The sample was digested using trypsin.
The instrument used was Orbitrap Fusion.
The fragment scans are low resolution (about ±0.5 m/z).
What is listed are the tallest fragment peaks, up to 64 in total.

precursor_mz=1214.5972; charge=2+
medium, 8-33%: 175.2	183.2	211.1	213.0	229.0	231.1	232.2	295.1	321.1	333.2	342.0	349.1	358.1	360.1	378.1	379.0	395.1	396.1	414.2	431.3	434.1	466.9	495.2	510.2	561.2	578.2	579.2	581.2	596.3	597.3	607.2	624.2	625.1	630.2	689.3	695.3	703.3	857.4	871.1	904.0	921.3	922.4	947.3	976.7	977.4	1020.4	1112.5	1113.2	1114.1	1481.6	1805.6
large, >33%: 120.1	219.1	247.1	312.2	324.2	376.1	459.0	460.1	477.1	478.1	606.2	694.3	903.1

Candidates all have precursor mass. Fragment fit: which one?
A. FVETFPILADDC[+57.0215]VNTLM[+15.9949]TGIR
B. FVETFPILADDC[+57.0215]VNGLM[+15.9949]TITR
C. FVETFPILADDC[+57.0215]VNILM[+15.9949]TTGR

C = FVETFPILADDC[+57.0215]VNILM[+15.9949]TTGR. b and y ions matched to peaks: 11 for A, 11 for B and 16 for C.

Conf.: almost certain, 99%
What each peak is: 175.2 y1+, 219.1 a2+, 229.0 b2-H2O+, 232.2 y2+, 247.1 b2+, 333.2 y3+, 358.1 b3-H2O+, 376.1 b3+, 434.1 y4+, 477.1 b4+, 581.2 y5+, 596.3 a5+, 606.2 b5-H2O+, 607.2 b5-H2O+ iso1, 624.2 b5+, 694.3 y6+, 695.3 y6+ iso1, 703.3 b6-H2O+, 903.1 y16++, 921.3 y8+, 922.4 y8+ iso1, 947.3 b8+, 976.7 y17++, 1020.4 y9+, 1481.6 y13+